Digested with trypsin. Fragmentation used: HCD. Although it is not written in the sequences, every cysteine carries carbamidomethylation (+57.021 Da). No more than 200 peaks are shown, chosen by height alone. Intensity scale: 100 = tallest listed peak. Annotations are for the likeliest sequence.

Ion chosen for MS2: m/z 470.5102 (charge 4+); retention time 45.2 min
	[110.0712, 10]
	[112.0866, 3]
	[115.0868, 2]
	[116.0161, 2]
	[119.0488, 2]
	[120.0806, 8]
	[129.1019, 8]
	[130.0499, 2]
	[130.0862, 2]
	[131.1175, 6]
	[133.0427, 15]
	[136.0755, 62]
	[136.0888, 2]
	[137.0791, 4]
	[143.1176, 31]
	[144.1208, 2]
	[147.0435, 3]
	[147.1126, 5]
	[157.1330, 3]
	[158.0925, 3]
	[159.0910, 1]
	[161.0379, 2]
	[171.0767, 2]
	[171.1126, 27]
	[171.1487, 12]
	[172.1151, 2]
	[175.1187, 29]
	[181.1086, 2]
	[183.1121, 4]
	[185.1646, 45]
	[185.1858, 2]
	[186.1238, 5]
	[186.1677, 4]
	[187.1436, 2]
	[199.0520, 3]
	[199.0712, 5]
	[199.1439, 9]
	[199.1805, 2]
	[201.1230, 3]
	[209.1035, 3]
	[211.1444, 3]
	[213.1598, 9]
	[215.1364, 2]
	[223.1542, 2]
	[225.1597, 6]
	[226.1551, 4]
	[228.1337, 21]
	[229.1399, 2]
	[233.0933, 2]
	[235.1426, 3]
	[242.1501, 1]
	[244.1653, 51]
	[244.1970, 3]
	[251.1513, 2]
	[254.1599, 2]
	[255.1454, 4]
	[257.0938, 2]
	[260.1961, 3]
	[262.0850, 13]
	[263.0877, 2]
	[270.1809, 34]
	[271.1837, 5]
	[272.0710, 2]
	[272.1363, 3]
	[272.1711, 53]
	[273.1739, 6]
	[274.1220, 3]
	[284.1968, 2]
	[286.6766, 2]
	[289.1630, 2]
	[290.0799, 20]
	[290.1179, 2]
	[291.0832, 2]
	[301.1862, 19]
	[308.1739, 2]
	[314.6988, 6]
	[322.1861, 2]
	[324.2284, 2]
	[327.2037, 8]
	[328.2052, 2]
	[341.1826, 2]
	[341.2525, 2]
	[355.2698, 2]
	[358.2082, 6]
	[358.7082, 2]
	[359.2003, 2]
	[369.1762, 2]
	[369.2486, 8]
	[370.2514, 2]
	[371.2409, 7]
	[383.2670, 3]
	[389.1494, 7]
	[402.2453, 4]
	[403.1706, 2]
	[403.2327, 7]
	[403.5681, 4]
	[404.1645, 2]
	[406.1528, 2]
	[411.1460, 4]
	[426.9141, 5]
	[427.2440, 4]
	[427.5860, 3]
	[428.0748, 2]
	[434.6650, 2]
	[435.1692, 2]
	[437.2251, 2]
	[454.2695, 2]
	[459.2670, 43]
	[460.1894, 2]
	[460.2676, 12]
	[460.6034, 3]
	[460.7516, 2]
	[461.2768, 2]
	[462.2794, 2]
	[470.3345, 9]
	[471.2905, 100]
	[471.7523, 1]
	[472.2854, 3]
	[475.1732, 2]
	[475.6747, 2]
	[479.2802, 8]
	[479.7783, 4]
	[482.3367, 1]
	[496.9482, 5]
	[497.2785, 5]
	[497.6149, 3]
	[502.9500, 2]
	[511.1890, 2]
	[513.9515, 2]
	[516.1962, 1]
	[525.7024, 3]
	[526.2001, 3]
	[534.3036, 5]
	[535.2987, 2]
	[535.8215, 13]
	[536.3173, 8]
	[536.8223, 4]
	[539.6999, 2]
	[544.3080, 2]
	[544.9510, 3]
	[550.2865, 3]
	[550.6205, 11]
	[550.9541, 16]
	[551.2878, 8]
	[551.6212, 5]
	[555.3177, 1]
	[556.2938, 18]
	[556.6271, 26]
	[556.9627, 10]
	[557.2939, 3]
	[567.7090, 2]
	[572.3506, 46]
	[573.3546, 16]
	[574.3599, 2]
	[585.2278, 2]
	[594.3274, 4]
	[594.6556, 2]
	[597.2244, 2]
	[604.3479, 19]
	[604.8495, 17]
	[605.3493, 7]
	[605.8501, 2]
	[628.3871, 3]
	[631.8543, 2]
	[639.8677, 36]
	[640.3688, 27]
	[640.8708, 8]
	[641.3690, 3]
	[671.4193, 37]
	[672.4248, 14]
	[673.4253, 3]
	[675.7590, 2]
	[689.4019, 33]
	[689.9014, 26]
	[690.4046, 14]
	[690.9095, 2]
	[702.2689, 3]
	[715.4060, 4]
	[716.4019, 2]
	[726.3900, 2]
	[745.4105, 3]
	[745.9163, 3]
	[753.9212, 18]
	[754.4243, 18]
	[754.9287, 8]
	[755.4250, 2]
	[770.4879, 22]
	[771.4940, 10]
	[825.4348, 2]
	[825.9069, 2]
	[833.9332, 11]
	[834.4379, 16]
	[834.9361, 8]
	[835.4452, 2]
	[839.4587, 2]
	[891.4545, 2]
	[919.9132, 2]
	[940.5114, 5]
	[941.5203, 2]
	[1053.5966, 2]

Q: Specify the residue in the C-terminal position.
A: Arginine, symbol R.

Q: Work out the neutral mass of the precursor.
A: Neutral mass: 1878.012 Da; formula: (m/z − 1.00728) × 4.

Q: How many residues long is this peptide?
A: 16 residues long.

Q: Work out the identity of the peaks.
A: 175.12 = y1+ +R, 472.29 = y4+ +SPL, 628.39 = y5+ +R, 314.70 = y5++, 479.28 = y8++ +TLD, 535.82 = y9++ +I, 604.35 = y10++ +H, 403.23 = y10+++, 639.87 = y11++ +A, 426.91 = y11+++, 689.40 = y12++ +V, 753.92 = y13++ +E, 502.95 = y13+++, 833.93 = y14++ +C, 556.29 = y14+++, 213.16 = b2+ +VI, 158.09 = y1-NH3+, 228.13 = y4-NH3++, 726.39 = y6-NH3+, 940.51 = y8-NH3+, 1053.60 = y9-NH3+, 745.41 = y13-NH3++, 185.16 = a2+, 308.17 = VAH internal, 322.19 = AHI internal, 389.15 = CEV internal, 110.07 = imm H, 112.09 = imm R-NH3, 133.04 = imm C(cam), 186.17 = a2+ isotope, 403.57 = y10+++ isotope, 479.78 = y8++ isotope, 556.63 = y14+++ isotope, 556.96 = y14+++ 2nd isotope, 557.29 = y14+++ 3rd isotope, 604.85 = y10++ isotope, 605.35 = y10++ 2nd isotope, 605.85 = y10++ 3rd isotope, 640.37 = y11++ isotope, 640.87 = y11++ 2nd isotope, 641.37 = y11++ 3rd isotope, 689.90 = y12++ isotope, 690.40 = y12++ 2nd isotope, 690.91 = y12++ 3rd isotope, 745.92 = y13-NH3++ isotope, 754.42 = y13++ isotope, 754.93 = y13++ 2nd isotope, 755.43 = y13++ 3rd isotope, 834.44 = y14++ isotope, 834.94 = y14++ 2nd isotope, 835.45 = y14++ 3rd isotope, 941.52 = y8-NH3+ isotope

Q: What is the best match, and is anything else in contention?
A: VICEVAHITLDRSPLR
Probability correct: 95%
Looks chimeric with: GIVVLGINR [z=2] - 171.11 = b2+, 270.18 = b3+, 289.16 = y2+, 369.25 = b4+, 402.25 = y3+, 459.27 = y4+, 482.34 = b5+, 572.35 = y5+, 671.42 = y6+, 770.49 = y7+